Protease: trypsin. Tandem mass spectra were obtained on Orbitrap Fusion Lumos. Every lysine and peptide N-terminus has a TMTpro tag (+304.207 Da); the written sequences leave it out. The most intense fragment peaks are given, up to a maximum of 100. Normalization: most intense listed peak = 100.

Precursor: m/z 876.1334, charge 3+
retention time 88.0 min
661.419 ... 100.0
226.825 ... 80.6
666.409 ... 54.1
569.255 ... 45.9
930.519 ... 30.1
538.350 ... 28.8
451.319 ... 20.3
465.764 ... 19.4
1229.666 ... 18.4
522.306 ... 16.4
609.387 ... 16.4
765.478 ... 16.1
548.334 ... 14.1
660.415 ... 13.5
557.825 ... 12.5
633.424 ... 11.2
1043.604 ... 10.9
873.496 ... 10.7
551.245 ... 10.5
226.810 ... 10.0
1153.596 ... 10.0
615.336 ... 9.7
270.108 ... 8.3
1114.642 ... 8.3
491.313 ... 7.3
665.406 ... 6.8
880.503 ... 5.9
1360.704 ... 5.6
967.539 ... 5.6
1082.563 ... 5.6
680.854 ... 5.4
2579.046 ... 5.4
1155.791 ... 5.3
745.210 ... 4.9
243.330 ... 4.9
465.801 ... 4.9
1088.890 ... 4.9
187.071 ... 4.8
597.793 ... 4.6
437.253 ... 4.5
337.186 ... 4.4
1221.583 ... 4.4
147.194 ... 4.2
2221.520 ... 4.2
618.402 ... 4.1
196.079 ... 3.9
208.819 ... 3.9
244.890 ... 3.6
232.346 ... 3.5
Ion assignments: 451.319 [y1] | 538.350 [y2] | 609.387 [y3] | 666.409 [y4] | 765.478 [y5] | 880.503 [y6] | 967.539 [y7] | 1082.563 [y8] | 1153.596 [y9] | 491.313 [b2] | 548.334 [b3] | 661.419 [b4] | 873.496 [b6] | 930.519 [b7] | 1043.604 [b8] | 1114.642 [b9] | 1229.666 [b10] | 1360.704 [b11] | 633.424 [a4] | 187.071 [internal AD] | 270.108 [internal PDG] | 569.255 [internal PDGLAD]
Top candidate: SVGLPDGLADMLADSDVGASK
Estimated probability: 0.99
PTMs: only the fixed ones | Mass error: -1.3 ppm | Bonds covered: 18 of 20 | Neutral mass: 2625.378 Da | Residues whose order the peaks leave open: S1-V2, P5-D6